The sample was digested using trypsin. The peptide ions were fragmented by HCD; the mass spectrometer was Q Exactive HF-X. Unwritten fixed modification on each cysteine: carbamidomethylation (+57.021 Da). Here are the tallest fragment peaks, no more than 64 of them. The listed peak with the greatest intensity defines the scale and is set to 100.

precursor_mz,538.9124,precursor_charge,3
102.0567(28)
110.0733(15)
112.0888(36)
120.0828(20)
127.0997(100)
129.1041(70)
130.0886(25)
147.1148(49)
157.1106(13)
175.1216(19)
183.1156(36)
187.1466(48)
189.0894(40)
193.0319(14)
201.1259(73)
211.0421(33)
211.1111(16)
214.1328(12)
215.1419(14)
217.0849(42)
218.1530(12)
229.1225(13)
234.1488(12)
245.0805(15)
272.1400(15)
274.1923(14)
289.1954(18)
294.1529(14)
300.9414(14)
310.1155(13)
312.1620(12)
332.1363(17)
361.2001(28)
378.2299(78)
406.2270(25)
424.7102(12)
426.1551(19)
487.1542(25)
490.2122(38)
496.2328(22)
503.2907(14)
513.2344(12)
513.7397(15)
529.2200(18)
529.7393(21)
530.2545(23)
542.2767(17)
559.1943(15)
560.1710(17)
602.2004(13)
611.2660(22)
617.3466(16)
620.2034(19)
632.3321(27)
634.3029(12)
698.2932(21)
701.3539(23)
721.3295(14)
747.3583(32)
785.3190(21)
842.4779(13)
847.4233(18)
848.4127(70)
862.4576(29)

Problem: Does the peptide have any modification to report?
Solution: Yes, record oxidation on M13.

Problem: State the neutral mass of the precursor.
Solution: The calculation (m/z − 1.00728) × 3 returns 1613.715 Da.

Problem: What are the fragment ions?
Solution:
* 102.0567 = immonium E
* 129.1041 = y1-H2O
* 130.0886 = y1-NH3
* 147.1148 = y1
* 189.0894 = a2
* 217.0849 = b2
* 294.1529 = y2
* 496.2328 = y4
* 611.2660 = y5
* 698.2932 = y6
* 701.3539 = b6
* 721.3295 = y7-CH4SO

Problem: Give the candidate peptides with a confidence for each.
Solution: {"SEKLQDESSDAMM[Oxidation]K": "good", "SEKLQDESSDAM[Oxidation]MK": "speculative"}

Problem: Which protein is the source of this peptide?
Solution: LXG domain-containing protein (RAK27_02910, A0AAW9JZ42, Carnobacterium maltaromaticum), residues 120 to 133.

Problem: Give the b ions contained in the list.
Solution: b2 and b6.